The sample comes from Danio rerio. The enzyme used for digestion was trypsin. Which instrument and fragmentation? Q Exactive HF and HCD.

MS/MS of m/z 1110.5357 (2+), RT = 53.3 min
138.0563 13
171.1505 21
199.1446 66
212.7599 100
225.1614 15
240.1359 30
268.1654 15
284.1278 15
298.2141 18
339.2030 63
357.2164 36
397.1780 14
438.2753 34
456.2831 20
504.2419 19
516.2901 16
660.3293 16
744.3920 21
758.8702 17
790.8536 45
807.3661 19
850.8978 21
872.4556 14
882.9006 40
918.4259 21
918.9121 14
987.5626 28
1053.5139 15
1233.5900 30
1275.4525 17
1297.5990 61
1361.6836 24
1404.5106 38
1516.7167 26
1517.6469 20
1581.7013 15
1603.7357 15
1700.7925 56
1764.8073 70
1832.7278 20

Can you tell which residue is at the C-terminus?
Lysine (K).

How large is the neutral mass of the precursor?
Taking the proton mass 1.00728 off the m/z and then multiplying by 2 gives 2219.057 Da.

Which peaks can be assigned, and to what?
504.2419  y_4
660.3293  y_6
807.3661  y_7
1053.5139  y_9
1297.5990  y_11
790.8536  y_14++
1764.8073  y_16
882.9006  y_16++
918.4259  y_17++
199.1446  b_2
298.2141  b_3
456.2831  b_5
1233.5900  y_11-CH4SO
1516.7167  y_14-CH4SO
1700.7925  y_16-CH4SO
850.8978  y_16-CH4SO++
438.2753  b_5-H2O
171.1505  a_2
357.2164  VVSA internal

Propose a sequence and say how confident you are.
VVVSAPSPDAPM(+15.99)FVM(+15.99)GVNQDK, probability 99%